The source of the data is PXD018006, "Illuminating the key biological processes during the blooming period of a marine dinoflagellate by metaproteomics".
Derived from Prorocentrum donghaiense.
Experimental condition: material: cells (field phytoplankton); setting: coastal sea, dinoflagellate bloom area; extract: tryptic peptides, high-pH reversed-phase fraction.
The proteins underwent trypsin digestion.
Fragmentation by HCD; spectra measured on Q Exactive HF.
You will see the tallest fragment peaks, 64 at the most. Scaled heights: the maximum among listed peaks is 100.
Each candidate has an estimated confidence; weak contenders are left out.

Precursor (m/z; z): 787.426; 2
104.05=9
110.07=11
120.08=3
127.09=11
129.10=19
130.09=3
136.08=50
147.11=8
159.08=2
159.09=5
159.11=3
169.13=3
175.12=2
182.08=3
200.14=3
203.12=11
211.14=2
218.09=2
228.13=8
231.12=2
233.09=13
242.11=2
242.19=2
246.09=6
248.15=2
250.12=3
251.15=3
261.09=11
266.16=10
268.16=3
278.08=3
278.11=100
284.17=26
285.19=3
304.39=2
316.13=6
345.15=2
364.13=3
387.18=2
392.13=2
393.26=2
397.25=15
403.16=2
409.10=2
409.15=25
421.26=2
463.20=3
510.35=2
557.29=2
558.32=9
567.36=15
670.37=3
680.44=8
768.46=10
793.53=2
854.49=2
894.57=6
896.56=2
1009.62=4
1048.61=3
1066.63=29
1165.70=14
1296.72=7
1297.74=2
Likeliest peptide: YNMVGDTLIGIIHK - low or YNMVGDTLLGIIHK - low
The sequence fits with Ile and with Leu.
Marked peaks, assuming the first: 147.11 y1, 284.17 y2, 397.25 y3, 510.35 y4, 567.36 y5, 680.44 y6, 793.53 y7, 894.57 y8, 1009.62 y9, 1066.63 y10, 1165.70 y11, 1296.72 y12, 278.11 b2, 409.15 b3, 129.10 y1-H2O, 130.09 y1-NH3, 266.16 y2-H2O, 1048.61 y10-H2O, 261.09 b2-NH3, 392.13 b3-NH3, 250.12 a2, 203.12 internal MV-CO, 218.09 internal NM-CO, 231.12 internal MV, 246.09 internal NM, 251.15 internal IH, 387.18 internal GDTL, 403.16 internal MVGD, 421.26 internal GIIH, 104.05 immonium M, 110.07 immonium H, 136.08 immonium Y